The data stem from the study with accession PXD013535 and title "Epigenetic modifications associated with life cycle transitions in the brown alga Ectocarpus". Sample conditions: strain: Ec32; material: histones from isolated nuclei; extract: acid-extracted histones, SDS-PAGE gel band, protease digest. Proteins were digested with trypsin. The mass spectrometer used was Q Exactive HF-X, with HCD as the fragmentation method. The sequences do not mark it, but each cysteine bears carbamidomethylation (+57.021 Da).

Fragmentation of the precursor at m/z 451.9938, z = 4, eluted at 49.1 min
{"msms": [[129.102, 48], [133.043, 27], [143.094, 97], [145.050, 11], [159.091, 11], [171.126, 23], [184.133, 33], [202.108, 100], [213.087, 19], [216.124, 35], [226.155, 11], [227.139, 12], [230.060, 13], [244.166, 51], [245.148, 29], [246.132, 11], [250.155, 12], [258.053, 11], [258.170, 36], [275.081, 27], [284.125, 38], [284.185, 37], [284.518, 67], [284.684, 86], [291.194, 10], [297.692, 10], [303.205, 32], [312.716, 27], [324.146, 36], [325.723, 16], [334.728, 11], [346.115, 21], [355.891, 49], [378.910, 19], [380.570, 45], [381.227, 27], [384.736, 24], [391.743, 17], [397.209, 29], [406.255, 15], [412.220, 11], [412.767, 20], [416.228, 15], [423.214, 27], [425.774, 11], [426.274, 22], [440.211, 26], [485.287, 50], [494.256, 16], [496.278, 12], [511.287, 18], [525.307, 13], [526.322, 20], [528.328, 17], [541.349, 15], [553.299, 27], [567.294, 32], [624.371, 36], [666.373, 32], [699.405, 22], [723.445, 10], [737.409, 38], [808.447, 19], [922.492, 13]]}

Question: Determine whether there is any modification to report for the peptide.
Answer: No, nothing to report.

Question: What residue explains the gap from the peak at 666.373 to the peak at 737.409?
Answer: They sit 71.036 apart, and that matches alanine (A) (residue mass 71.037).

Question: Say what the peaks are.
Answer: 244.166 [y2], 381.227 [y3], 666.373 [y5], 737.409 [y6], 808.447 [y7], 922.492 [y8], 494.256 [y13 3+], 511.287 [b5], 624.371 [b6], 723.445 [b7], 129.102 [y1-H2O], 226.155 [y2-H2O], 227.139 [y2-NH3], 133.043 [Imm-C(cam)], 159.091 [Imm-W]

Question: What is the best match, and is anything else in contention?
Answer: {"VKPDALVCNAAVWHPK": 0.99}

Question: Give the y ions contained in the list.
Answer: y2, y3, y5, y6, y7, y8 and y13.